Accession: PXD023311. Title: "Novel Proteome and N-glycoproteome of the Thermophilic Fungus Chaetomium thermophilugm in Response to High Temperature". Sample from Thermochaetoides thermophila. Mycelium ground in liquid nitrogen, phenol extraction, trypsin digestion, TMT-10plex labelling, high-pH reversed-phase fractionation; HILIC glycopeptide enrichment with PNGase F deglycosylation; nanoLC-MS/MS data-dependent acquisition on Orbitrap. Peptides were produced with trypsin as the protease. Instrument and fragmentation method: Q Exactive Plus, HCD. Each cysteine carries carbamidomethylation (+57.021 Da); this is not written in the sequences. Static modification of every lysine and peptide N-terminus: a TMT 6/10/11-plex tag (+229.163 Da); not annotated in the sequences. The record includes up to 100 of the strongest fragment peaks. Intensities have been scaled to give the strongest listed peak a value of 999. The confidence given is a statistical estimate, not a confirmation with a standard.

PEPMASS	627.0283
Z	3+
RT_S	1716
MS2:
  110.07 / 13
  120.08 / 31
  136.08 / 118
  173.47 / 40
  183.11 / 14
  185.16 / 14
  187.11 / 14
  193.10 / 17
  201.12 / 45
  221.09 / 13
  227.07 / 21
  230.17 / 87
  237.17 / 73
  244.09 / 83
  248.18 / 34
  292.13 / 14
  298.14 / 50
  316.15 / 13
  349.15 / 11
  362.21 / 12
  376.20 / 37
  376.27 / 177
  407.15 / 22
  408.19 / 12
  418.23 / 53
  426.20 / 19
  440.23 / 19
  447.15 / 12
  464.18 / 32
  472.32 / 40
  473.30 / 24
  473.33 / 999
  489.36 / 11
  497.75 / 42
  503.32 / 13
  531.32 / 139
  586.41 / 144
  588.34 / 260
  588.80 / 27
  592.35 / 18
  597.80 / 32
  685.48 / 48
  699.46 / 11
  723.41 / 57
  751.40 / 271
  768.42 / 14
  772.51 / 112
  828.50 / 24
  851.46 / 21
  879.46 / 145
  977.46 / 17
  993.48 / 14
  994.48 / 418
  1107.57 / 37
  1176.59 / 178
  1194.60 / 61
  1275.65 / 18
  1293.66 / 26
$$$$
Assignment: GMIGYQDISVIPK
Assignment confidence: near certain
Mass error: -3.2 ppm
Share of listed intensity explained: 88%
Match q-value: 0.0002
Protein's organism: Chaetomium thermophilum
Precursor neutral mass: 1878.063 Da
Stretches of unproven order: G1-M2
Peak annotations: y1 376.27 | y2 473.33 | y2²⁺ 237.17 | y3 586.41 | y4 685.48 | y5 772.51 | b2 418.23 | b3 531.32 | b4 588.34 | b5 751.40 | b6 879.46 | b7 994.48 | b8 1107.57 | b9 1194.60 | b10 1293.66 | b7-NH3 977.46 | b9-H2O 1176.59 | b10-H2O 1275.65 | a3 503.32 | a5 723.41 | a6 851.46 | internal-IS-H2O 183.11 | internal-SV 187.11 | internal-GY-CO 193.10 | internal-IS 201.12 | internal-GY 221.09 | internal-QD 244.09 | internal-YQ 292.13 | internal-DIS-H2O 298.14 | internal-DIS 316.15 | internal-GYQ 349.15 | internal-YQD 407.15 | internal-GYQD 464.18 | immonium Y 136.08 | tag ion 230.17